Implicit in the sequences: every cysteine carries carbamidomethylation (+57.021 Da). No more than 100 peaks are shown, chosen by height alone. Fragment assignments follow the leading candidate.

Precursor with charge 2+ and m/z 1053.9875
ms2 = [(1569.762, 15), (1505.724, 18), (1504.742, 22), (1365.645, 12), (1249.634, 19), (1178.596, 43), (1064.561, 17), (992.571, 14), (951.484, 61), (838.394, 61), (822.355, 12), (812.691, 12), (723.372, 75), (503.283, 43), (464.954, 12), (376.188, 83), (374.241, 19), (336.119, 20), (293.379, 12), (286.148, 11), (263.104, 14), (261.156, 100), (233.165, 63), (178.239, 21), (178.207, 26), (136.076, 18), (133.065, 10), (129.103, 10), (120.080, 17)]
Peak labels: 374.24 [y3 +INK] | 503.28 [y4 +E] | 723.37 [y6 +GY] | 838.39 [y7 +D] | 951.48 [y8 +L] | 1064.56 [y9 +L] | 1178.60 [y10 +N] | 1249.63 [y11 +A] | 261.16 [b2 +IF] | 376.19 [b3 +D] | 129.10 [y1-H2O] | 233.17 [a2] | 263.10 [internal-FD] | 336.12 [internal-DYG] | 120.08 [imm F] | 136.08 [imm Y]
Sequence: IFDYGM[Oxidation]DANLLDGYEINK (99%)
Chemical formula: C94H139N21O32S
Calculated monoisotopic mass: 2105.9616 Da
Precursor error: -0.5 ppm
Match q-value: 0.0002
Observed mass: 2105.960 Da

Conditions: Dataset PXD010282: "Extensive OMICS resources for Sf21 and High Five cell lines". Species in the dataset: Spodoptera frugiperda and Trichoplusia ni. Experimental condition: strain: High Five; material: cells; extract: tryptic peptides, high pH reversed-phase prefractionated; method: MaxQuant Andromeda peak list, HCD FTMS. The proteins were cleaved with trypsin. Charge deconvolution was applied to those fragments whose charge was readable.